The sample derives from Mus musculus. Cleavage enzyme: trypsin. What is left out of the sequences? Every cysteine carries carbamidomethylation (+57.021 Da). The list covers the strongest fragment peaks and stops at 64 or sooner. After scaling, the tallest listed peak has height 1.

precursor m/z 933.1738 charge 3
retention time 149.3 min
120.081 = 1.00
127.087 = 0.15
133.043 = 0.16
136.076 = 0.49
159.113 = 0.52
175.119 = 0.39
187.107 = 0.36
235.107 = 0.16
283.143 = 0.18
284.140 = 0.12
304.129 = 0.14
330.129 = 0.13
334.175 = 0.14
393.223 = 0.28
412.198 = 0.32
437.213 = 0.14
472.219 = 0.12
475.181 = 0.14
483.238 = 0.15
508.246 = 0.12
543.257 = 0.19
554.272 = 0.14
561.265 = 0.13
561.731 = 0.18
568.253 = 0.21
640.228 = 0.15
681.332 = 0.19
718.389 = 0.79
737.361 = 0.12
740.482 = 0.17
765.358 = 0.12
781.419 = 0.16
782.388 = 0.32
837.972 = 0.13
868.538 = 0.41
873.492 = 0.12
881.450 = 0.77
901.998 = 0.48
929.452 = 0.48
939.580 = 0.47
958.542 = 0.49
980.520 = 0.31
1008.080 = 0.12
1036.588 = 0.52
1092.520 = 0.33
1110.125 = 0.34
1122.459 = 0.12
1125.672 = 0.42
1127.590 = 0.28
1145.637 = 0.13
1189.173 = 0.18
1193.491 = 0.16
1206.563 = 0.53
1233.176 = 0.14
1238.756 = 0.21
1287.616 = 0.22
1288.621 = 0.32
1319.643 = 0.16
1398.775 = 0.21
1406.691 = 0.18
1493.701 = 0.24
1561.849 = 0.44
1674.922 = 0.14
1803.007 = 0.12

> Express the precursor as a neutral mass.
Mass (neutral) 2796.500 Da, computed as (m/z − 1.00728) × 3.

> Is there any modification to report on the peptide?
No modifications to list.

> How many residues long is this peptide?
Residue count: 28.

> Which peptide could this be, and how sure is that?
{"SVFSSAFGVLGAIYCLSVAGAGLRIGPK": "99%"}

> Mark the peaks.
740.482 -> y7, 868.538 -> y9, 939.580 -> y10, 1125.672 -> y12, 1238.756 -> y13, 1398.775 -> y14, 1561.849 -> y15, 781.419 -> y15^2+, 1674.922 -> y16, 837.972 -> y16^2+, 873.492 -> y17^2+, 1803.007 -> y18, 901.998 -> y18^2+, 958.542 -> y19^2+, 1008.080 -> y20^2+, 1036.588 -> y21^2+, 1110.125 -> y22^2+, 1145.637 -> y23^2+, 1189.173 -> y24^2+, 187.107 -> b2, 334.175 -> b3, 508.246 -> b5, 561.265 -> b6-H2O, 765.358 -> b8-H2O, 159.113 -> a2, 235.107 -> FS internal, 120.081 -> imm F, 133.043 -> imm C(cam), 136.076 -> imm Y
Probably co-isolated: EAEYM[Oxidation]PWQAALSSLNYFTLMFDR [z=3] - 175.119 -> y1, 330.129 -> b3, 437.213 -> y3, 568.253 -> y4, 640.228 -> b5, 782.388 -> y6, 929.452 -> y7, 1092.520 -> y8, 1122.459 -> b9, 1193.491 -> b10, 1206.563 -> y9, 1319.643 -> y10, 1493.701 -> y12